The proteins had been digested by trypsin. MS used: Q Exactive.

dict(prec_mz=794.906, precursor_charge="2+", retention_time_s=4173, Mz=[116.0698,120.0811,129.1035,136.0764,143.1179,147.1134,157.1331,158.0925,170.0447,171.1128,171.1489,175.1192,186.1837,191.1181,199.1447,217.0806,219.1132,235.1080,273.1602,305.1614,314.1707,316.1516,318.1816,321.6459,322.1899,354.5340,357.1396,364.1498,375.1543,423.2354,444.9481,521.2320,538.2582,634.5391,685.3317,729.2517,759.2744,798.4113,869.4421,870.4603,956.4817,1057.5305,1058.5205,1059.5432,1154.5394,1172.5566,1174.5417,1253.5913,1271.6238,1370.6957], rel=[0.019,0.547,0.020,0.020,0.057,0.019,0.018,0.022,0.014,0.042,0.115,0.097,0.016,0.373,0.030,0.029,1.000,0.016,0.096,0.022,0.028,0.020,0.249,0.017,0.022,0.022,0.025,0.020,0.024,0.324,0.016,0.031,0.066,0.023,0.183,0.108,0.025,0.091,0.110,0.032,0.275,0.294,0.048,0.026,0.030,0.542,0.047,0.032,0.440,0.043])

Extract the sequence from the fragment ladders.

The precursor ion (m/z 794.906, charge 2+) has a neutral mass of 1587.797 Da.

The y-ion series, read from the C-terminus, with a start of 19.018 (water plus a proton):
y1 175.1192: +156.1014 = R
y2 322.1899: +147.0707 = F
y3 423.2354: +101.0455 = T
y4 538.2582: +115.0228 = D
y5 685.3317: +147.0735 = F
y6 798.4113: +113.0796 = L/I
y7 869.4421: +71.0308 = A
y8 956.4817: +87.0396 = S
y9 1057.5305: +101.0488 = T
y10 1172.5566: +115.0261 = D
y11 1271.6238: +99.0672 = V
y12 1370.6957: +99.0719 = V
MH+ exceeds the last y ion by 218.11, corresponding to maybe A + F; order not shown

b series (read from the N-terminus; start 1.007, a proton):
b2 219.1132: +218.1059 = maybe A + F; order not shown
b3 318.1816: +99.0684 = V

These steps get as far as <218.1059>VVDTSALFDTFR, leaving the gaps open. Mass does not tell L from I, so L stands for either.

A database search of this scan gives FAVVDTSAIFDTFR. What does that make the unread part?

218.1059: FA, 218.106 by calculation
The whole peptide comes to 1587.793 Da, against 1587.797 measured.

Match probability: 0.99
Peaks accounted for:
Imm-F 120.0811
int. AV-CO 143.1179
y1-NH3+ 158.0925
int. AV 171.1128
int. VV-CO 171.1489
y1+ 175.1192
a2+ 191.1181
int. VV 199.1447
int. DT 217.0806
b2+ 219.1132
y2-NH3+ 305.1614
int. VVD 314.1707
int. VDT 316.1516
b3+ 318.1816
y2+ 322.1899
int. FDT 364.1498
y3+ 423.2354
y4-NH3+ 521.2320
y4+ 538.2582
y5+ 685.3317
y6+ 798.4113
y7+ 869.4421
y8+ 956.4817
y9+ 1057.5305
y10-H2O+ 1154.5394
y10+ 1172.5566
y11+ 1271.6238
y12+ 1370.6957